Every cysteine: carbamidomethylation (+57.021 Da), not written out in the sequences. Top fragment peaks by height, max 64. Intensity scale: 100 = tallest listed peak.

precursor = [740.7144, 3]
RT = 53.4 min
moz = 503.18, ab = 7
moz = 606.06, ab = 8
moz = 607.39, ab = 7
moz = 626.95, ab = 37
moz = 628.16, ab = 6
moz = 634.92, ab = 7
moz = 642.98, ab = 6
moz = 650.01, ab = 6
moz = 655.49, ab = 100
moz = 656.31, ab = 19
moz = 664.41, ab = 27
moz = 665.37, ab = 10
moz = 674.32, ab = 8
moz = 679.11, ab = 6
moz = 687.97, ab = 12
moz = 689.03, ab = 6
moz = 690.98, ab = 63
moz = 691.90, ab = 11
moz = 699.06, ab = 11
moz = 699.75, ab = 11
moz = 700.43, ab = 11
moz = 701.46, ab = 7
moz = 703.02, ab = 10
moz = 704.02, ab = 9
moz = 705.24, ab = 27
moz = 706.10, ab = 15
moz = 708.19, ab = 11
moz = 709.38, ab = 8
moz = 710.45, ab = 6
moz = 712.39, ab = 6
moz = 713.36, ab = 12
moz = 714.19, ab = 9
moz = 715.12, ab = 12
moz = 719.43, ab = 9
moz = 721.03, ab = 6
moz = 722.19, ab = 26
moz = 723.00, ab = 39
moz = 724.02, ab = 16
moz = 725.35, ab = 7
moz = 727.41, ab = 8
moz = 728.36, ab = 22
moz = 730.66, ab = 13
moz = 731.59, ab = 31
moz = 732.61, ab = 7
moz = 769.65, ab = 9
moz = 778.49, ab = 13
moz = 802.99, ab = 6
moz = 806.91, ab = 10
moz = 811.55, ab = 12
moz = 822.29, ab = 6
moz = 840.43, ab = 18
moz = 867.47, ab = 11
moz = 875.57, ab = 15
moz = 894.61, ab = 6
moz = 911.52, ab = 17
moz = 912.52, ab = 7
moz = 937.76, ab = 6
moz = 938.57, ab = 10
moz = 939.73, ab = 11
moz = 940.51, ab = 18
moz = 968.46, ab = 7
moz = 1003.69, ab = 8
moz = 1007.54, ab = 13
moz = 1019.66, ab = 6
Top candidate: DLIEQQLAGPAM(+15.99)VHPSEAVAK
Confidence: 90%
Alternative assignments: nothing close
Modifications: oxidation on M12; Chemical formula: C96H158N26O32S; Monoisotopic mass: 2219.1256 Da; Mass error: -1.9 ppm; Matched intensity: 31%; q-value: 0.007
Peak labels: y13 2+ 655.49, y14 2+ 690.98, y12 2+ 626.95, b7 840.43, b8 911.52, y17 2+ 875.57, y16 2+ 811.55, b6 727.41, b8 13C 912.52, b9 968.46

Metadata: Digestion was done with trypsin. Ions fragmented via CID. The fragment scans are low resolution (about ±0.5 m/z).